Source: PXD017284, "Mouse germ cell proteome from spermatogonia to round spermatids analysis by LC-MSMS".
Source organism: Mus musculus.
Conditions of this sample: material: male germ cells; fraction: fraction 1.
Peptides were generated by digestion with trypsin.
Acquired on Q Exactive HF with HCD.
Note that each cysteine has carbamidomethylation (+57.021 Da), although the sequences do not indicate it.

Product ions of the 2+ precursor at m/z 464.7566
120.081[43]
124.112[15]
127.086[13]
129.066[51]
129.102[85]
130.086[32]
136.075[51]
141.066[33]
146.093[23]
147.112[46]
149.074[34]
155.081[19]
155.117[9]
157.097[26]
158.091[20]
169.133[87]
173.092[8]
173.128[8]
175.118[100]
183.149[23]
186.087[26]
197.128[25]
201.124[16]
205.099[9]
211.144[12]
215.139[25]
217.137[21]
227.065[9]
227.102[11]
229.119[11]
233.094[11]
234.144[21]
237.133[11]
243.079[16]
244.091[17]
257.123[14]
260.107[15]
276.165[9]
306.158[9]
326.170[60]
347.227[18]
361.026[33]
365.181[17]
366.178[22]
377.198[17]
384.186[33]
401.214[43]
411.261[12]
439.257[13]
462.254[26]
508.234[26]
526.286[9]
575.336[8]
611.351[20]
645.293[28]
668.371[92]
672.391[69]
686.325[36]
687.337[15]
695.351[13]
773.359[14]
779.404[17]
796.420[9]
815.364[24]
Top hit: AGQPIDLSK
Confidence in the match: almost certain, 99%
Modifications: none
Elemental formula: C40H69N11O14
Calculated mass: 927.5025 Da
Precursor mass error: -4.2 ppm
Backbone bonds with an ion: 7 of 8
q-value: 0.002
Precursor neutral mass: 927.499 Da
Order not shown by the fragments: A1-G2
Ions assigned:
b2: 129.07
y1-H2O: 129.10
y1-NH3: 130.09
y1: 147.11
y2: 234.14
b3: 257.12
y3: 347.23
y4: 462.25
y5: 575.34
y6: 672.39